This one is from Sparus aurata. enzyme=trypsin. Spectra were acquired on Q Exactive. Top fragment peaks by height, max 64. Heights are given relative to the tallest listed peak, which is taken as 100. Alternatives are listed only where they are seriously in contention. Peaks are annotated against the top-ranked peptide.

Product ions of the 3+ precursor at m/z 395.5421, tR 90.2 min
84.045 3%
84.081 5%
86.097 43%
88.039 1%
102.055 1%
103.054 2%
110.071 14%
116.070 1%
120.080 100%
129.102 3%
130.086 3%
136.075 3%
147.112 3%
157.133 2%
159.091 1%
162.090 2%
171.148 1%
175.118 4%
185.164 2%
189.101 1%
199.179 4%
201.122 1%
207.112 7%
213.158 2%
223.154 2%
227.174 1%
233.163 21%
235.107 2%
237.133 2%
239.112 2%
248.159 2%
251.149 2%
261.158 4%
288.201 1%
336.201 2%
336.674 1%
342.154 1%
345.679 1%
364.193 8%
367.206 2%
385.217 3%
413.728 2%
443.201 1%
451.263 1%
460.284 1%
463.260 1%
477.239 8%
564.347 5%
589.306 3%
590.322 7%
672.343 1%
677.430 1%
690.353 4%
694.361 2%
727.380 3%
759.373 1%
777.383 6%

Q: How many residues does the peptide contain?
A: Number of residues: 10.

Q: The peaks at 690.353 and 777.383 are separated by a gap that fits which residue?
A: Here the gap is 87.030, a match for serine (S) with its residue mass of 87.032.

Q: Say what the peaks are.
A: 84.081 is K-NH3 immonium | 86.097 is L/I immonium | 110.071 is H immonium | 116.070 is y2-NH3^2 | 120.080 is F immonium | 129.102 is y1-H2O | 130.086 is y1-NH3 | 147.112 is y1 | 207.112 is int(FS-CO) | 233.163 is a2 | 235.107 is int(FS) | 239.112 is int(HT) | 248.159 is y2 | 261.158 is b2 | 336.674 is y6-H2O^2 | 342.154 is int(GFH) | 345.679 is y6^2 | 367.206 is y3-H2O | 385.217 is y3 | 443.201 is int(TGFH) | 589.306 is y5 | 672.343 is y6-H2O | 690.353 is y6 | 759.373 is y7-H2O | 777.383 is y7

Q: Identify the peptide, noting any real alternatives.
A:
* FLFSTGFHTK (0.99)